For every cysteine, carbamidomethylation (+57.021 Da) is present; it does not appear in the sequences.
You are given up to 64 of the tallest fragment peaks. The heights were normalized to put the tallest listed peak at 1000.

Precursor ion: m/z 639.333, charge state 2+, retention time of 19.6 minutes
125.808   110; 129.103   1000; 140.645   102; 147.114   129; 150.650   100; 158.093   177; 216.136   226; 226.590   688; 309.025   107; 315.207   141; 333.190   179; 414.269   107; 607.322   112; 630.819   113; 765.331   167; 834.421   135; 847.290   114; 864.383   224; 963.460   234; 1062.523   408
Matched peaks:
* 333.190 = y3 +GTR
* 765.331 = y7
* 864.383 = y8 +V
* 963.460 = y9 +V
* 1062.523 = y10 +V
* 216.136 = b2 +SK
* 315.207 = b3 +V
* 414.269 = b4 +V
* 158.093 = y1-NH3
* 630.819 = parent-NH3^2
Putative peptide: SKVVVMDADGTR (0.90)
Calculated mass: 1276.6445 Da; Precursor neutral mass: 1276.651 Da; Order not fixed by the main ion series: S1-K2, M6-D9, G10-R12

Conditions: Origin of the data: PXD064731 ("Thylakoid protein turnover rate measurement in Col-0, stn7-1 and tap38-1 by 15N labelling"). The sample under study is from Arabidopsis thaliana. Conditions of this sample: strain: Col-0; genotype: wild type; treatment: 15N metabolic labelling. The proteins were cleaved with trypsin. Instrument: Orbitrap Exploris 240, HCD.